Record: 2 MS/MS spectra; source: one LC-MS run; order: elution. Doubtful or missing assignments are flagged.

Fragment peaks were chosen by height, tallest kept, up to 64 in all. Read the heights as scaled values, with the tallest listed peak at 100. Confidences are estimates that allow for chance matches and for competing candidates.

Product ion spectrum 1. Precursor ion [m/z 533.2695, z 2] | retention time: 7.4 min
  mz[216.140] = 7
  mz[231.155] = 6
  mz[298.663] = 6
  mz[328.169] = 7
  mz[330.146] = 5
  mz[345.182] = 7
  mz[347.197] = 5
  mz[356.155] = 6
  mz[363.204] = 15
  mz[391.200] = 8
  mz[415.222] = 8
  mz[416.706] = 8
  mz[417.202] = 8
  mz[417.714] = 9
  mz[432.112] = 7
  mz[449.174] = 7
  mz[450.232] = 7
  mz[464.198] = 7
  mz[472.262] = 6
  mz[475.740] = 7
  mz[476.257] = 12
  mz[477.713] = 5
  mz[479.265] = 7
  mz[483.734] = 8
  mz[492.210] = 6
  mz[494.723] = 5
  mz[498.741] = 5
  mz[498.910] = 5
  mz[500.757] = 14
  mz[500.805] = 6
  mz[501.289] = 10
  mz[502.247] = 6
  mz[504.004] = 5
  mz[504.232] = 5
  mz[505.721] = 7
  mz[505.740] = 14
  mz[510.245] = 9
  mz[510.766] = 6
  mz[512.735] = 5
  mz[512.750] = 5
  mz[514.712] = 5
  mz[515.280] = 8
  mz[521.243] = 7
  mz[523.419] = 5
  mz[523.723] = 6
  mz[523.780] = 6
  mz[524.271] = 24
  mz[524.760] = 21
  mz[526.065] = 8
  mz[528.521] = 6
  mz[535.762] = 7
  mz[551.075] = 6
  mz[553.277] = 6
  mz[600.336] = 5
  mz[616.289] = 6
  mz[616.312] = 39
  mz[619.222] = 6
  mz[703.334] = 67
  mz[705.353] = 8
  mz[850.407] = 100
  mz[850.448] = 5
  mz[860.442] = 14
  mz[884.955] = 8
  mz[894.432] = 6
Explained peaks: 616.312 y5+ | 703.334 y6+ +S | 850.407 y7+ +F | 363.204 b3+ +SKF | 450.232 b4+ +S | 416.706 y7-H2O++ | 524.271 parent-H2O++ | 524.760 parent-NH3++
Top candidate: SKFSPENTR
Confidence: 0.35

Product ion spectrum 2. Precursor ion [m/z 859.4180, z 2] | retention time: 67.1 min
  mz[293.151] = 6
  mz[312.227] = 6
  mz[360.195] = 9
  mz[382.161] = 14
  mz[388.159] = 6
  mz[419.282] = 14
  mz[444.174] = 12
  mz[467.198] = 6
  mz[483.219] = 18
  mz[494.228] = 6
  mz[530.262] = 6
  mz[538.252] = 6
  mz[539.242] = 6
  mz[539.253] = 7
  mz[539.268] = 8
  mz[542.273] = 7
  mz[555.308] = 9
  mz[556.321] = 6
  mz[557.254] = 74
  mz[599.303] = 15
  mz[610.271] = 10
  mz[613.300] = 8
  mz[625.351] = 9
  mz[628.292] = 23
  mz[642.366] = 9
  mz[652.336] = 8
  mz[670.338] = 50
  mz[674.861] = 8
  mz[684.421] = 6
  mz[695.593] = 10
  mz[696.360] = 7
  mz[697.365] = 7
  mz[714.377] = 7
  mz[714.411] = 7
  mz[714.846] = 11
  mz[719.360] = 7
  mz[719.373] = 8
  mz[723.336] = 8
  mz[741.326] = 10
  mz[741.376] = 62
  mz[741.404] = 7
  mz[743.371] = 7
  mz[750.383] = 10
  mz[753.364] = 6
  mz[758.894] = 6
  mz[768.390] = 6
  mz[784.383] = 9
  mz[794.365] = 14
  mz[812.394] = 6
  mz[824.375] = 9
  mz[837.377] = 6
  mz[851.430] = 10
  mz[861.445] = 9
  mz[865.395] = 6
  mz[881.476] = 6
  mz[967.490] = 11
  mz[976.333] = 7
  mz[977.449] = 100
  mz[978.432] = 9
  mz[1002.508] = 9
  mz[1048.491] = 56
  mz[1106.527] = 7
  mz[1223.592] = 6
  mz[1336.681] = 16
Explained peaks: none made
Top candidate: no peptide assigned

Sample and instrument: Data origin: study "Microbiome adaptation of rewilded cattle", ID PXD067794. organism=Bos taurus. Conditions of this sample: material: feces; setting: rewilded free-ranging herd, forest and coastal foraging; extract: microbial cell protein, in-gel tryptic digest. The peptides result from digestion with trypsin. Mass spectrometer: timsTOF Pro.